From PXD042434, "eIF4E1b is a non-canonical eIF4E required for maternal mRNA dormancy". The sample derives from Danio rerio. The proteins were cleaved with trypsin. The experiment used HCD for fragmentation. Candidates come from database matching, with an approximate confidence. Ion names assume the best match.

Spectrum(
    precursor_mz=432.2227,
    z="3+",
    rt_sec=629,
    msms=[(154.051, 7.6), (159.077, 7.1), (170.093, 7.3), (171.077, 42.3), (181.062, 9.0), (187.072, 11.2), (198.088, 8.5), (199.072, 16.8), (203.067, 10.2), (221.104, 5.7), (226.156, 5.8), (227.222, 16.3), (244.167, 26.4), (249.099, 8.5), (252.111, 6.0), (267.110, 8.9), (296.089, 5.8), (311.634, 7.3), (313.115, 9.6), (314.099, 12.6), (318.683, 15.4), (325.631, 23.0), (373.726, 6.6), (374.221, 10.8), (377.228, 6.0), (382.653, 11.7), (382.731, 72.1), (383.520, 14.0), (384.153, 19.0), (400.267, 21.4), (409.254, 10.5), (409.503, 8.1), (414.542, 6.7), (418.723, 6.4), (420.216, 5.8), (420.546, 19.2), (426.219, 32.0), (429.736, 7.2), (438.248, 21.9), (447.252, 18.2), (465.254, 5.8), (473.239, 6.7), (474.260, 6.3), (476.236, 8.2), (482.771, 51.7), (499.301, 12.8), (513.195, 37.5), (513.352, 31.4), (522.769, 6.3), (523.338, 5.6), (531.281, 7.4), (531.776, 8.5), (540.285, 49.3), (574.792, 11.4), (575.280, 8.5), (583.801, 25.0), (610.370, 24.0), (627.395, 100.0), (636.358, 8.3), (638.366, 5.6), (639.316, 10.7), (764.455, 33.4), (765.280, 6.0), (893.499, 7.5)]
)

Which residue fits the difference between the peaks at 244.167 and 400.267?
The two peaks differ by 156.100; this matches arginine (R), residue mass 156.101.

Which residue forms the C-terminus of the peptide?
Lysine, symbol K.

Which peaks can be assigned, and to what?
244.17  y2+
400.27  y3+
513.35  y4+
627.40  y5+
764.46  y6+
382.73  y6++
893.50  y7+
447.25  y7++
482.77  y8++
540.29  y9++
583.80  y10++
226.16  y2-H2O+
610.37  y5-NH3+
374.22  y6-NH3++
438.25  y7-H2O++
474.26  y8-NH3++
531.28  y9-H2O++
531.78  y9-NH3++
574.79  y10-H2O++
198.09  b2-H2O+
199.07  b2-NH3+
313.12  b3-H2O+
314.10  b3-NH3+
384.15  b4-H2O+
513.20  b5-H2O+
325.63  b6-H2O++
765.28  b7-NH3+
382.65  b7-H2O++
426.22  precursor-H2O+++
159.08  int DA-CO
187.07  int DA
203.07  int SD
249.10  int EH-H2O
252.11  int HN
267.11  int EH

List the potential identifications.
QSDAEHNIRPK
Probability: 99%
Runners-up: nothing close

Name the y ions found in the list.
y2, y3, y4, y5, y6, y7, y8, y9 and y10.